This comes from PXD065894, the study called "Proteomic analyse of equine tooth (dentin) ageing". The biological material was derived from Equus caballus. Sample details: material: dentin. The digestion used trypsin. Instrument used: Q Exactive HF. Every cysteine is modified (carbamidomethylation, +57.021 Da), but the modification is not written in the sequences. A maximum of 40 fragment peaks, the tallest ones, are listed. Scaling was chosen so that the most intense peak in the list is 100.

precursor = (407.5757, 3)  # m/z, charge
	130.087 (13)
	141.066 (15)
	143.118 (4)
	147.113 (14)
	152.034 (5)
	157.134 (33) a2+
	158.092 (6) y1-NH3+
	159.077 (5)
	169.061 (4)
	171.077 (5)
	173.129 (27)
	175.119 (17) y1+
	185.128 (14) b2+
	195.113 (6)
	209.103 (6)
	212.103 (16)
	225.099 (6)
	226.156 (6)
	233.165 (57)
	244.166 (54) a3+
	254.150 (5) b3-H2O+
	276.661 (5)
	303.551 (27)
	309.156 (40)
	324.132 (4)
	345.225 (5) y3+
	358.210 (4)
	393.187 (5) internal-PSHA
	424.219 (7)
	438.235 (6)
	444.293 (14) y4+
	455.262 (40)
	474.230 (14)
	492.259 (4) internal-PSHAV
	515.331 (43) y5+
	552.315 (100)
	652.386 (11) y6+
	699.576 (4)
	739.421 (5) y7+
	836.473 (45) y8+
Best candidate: LASIPSHAVVAR
Posterior probability: 99%
Next best: none found
Formula: C54H93N17O15; Calculated mass: 1219.7037 Da; Error: +1.3 ppm; Share of listed intensity explained: 37%; Bonds covered: 8 of 11; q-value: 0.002; Observed mass: 1219.705 Da; Specificity: one end was not made by the enzyme; Residues the ladder does not order: L1-A2, S3-I4, V10-A11